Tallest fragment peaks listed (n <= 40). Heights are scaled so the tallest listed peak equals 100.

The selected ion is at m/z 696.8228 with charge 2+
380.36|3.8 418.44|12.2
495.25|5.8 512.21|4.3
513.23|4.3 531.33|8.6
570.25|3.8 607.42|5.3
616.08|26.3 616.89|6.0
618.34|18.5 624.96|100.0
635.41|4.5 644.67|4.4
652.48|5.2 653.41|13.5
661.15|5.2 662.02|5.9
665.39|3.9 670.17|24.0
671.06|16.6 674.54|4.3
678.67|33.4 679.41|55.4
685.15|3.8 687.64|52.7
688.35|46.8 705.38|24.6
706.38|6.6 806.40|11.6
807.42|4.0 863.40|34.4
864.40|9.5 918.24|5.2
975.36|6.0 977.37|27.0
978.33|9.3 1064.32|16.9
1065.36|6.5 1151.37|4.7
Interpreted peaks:
y4	531.33
y5 +S	618.34
y6 +S	705.38
y7 +T	806.40
y8 +G	863.40
y9 +N	977.37
y10 +S	1064.32
y12++ +PS	624.96
y13++ +G	653.41
b11	975.36
y12-H2O++	616.08
b6-H2O	512.21
b6-NH3	513.23
b7-NH3	570.25
b8-H2O	670.17
parent-H2O++	687.64
y6 isotope	706.38
y7 isotope	807.42
y8 isotope	864.40
y9 isotope	978.33
y10 isotope	1065.36
Putative peptide: SGPSSNGTSSLNER
Estimated probability: 99%
Molecular formula: C53H89N19O25
Calculated monoisotopic mass: 1391.6277 Da
Mass error: +2.4 ppm
Explained intensity: 64%
Bond coverage: 10 of 13
Protein match: Thioredoxin domain-containing protein (BEMITA_LOCUS12643, A0A9P0AM81)
Residues: 225-238
Precursor neutral mass: 1391.631 Da
Residues the ladder does not order: P3-S4, N12-R14

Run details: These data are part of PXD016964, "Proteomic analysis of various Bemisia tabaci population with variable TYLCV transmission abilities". The origin of the sample is Bemisia tabaci. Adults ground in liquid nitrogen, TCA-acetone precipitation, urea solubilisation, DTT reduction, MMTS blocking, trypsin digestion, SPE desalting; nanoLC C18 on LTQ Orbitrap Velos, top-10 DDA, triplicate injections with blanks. The sample: material: whole adult insects; medium: cotton seedlings. Digestion protease: trypsin. Tandem mass spectra were obtained on LTQ Orbitrap Velos. The fragment scans are low resolution (about ±0.5 m/z).